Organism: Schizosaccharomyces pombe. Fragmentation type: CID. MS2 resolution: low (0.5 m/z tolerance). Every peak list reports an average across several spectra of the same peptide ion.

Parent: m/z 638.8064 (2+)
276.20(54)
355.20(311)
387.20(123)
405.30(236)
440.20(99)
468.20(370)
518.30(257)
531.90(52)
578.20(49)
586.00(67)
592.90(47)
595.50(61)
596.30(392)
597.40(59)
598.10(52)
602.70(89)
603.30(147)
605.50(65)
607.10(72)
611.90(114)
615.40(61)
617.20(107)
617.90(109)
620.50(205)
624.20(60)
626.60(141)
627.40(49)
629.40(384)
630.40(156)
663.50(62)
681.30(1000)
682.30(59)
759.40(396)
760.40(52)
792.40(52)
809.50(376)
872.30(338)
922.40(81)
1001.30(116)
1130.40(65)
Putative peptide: E[Glu->pyro-Glu]DQLQYLEEK - 0.99
Molecular formula: C56H85N13O21; Explained intensity: 75%; Backbone bonds with an ion: 7 of 9; Protein: Heat shock protein 90 homolog (swo1, P41887); Position in protein: 180-189; Residues the ladder does not order: E1-Q3
Matched peaks: y2 (276.20), b3 (355.20), y3-H2O (387.20), y3 (405.30), a4 (440.20), b4 (468.20), y4 (518.30), b5-H2O (578.20), b5 (596.30), b5 13C (597.40), precursor-H2O 2+ (629.40), y5-H2O (663.50), y5 (681.30), y5 13C (682.30), b6 (759.40), b6 13C (760.40), y6-NH3 (792.40), y6 (809.50), b7 (872.30), y7 (922.40), b8 (1001.30), b9 (1130.40)